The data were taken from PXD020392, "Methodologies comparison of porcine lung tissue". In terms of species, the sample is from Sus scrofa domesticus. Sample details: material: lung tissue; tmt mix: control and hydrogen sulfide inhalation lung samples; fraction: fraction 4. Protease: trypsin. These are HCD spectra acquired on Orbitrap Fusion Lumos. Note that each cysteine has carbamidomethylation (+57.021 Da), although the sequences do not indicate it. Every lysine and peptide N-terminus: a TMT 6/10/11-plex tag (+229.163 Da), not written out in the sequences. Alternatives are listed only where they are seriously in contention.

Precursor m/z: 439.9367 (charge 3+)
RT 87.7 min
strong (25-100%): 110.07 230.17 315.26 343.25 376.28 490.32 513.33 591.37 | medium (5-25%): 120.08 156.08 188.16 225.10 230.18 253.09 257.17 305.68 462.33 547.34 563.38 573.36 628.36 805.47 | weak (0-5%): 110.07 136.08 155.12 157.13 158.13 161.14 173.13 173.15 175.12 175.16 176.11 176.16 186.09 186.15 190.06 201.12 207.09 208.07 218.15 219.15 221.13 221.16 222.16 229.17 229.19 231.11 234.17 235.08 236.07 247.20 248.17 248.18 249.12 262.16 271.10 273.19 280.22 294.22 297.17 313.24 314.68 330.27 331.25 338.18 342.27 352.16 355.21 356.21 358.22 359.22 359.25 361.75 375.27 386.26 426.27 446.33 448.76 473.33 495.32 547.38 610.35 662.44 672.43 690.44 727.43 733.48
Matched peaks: 376.28 y1 +K, 513.33 y2 +H, 257.17 y2^2, 628.36 y3 +D, 314.68 y3^2, 727.43 y4 +V, 343.25 b1 +I, 490.32 b2 +F, 591.37 b3 +T, 690.44 b4 +V, 805.47 b5 +D, 359.25 y1-NH3, 495.32 y2-H2O, 610.35 y3-H2O, 305.68 y3-H2O^2, 355.21 y4-H2O^2, 573.36 b3-H2O, 672.43 b4-H2O, 315.26 a1, 462.33 a2, 563.38 a3, 662.44 a4, 173.13 int TV-CO, 201.12 int TV, 221.13 int FT-CO, 225.10 int DH-CO, 231.11 int FT-H2O, 249.12 int FT, 253.09 int DH, 352.16 int VDH, 110.07 Imm-H, 120.08 Imm-F, 230.17 whole tag
Candidates, best first:
1) IFTVDHK 99%
PTMs: only the fixed ones | Monoisotopic mass: 1316.7858 Da | Intensity explained: 82% | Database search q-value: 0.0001 | Measured neutral mass: 1316.788 Da